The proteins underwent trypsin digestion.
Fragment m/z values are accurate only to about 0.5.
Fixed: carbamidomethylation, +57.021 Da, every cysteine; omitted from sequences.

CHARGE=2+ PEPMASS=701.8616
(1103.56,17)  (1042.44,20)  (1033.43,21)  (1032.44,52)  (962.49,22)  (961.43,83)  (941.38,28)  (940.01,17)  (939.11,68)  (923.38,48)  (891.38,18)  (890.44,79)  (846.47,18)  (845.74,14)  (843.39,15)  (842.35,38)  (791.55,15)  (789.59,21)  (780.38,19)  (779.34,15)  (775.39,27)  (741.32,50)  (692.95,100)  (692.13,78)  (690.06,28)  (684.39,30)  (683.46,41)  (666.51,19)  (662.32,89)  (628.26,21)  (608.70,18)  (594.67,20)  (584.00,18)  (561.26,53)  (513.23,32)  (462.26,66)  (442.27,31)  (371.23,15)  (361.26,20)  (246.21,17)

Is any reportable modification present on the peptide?
No.

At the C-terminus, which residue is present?
R = arginine.

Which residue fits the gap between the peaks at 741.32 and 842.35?
The match is threonine (T): gap 101.03, residue mass 101.05.

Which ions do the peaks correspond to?
  246.21 y2 +AR
  361.26 y3 +D
  462.26 y4 +T
  561.26 y5 +V
  662.32 y6 +T
  775.39 y7 +L
  890.44 y8 +D
  961.43 y9 +A
  1032.44 y10 +A
  1103.56 y11 +A
  608.70 y12(2+) +L
  666.51 y13(2+) +D
  371.23 b4
  442.27 b5 +A
  513.23 b6 +A
  628.26 b7 +D
  741.32 b8 +L
  842.35 b9 +T
  941.38 b10 +V
  1042.44 b11 +T
  692.95 prec-H2O(2+)
  843.39 b9 isotope
  891.38 y8 isotope
  962.49 y9 isotope
  1033.43 y10 isotope

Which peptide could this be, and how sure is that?
  ADLAAADLTVTDAR (0.99)

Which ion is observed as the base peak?
The peak at m/z 692.95 is the ion prec-H2O(2+), which here means the whole peptide after loss of water.

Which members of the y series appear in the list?
y2, y3, y4, y5, y6, y7, y8, y9, y10, y11, y12 and y13.